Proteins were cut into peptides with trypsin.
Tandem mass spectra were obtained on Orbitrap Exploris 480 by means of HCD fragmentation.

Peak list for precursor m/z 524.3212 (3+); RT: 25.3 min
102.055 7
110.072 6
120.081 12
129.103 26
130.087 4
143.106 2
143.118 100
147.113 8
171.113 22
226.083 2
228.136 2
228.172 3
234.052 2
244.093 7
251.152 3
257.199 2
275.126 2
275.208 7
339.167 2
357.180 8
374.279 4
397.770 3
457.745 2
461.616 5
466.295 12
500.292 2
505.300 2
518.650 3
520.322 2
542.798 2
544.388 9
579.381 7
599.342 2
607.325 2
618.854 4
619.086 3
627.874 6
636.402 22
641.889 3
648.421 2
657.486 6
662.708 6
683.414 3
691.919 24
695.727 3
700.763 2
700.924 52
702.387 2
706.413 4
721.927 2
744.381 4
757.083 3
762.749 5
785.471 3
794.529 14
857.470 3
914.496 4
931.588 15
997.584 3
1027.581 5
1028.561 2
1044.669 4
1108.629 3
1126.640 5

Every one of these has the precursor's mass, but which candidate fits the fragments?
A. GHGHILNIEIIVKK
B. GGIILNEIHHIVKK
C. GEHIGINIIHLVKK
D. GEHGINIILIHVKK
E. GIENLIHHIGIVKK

E, i.e. GIENLIHHIGIVKK. Matching b and y ions: 5 for A, 6 for B, 6 for C, 4 for D and 18 for E.

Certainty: 0.99
Annotated peaks: 143.118 a_2; 700.924 y_12²⁺; 129.103 y_1-H2O; 691.919 y_12-H2O²⁺; 636.402 y_11²⁺; 171.113 b_2; 931.588 y_8; 794.529 y_7; 466.295 y_8²⁺; 544.388 y_5; 147.113 y_1; 357.180 int IEN; 275.208 y_2; 244.093 int EN; 102.055 imm(E); 579.381 y_10²⁺; 110.072 imm(H); 1027.581 b_9; 130.087 y_1-NH3; 374.279 y_3; 1044.669 y_9; 914.496 b_8; 228.172 int VK; 251.152 int IH; 518.650 precursor-NH3³⁺; 397.770 y_7²⁺; 228.136 int NL; 226.083 int EN-H2O; 457.745 b_8²⁺; 257.199 y_2-H2O; 339.167 int IEN-H2O; 542.798 b_10²⁺; 599.342 b_11²⁺; 275.126 int HH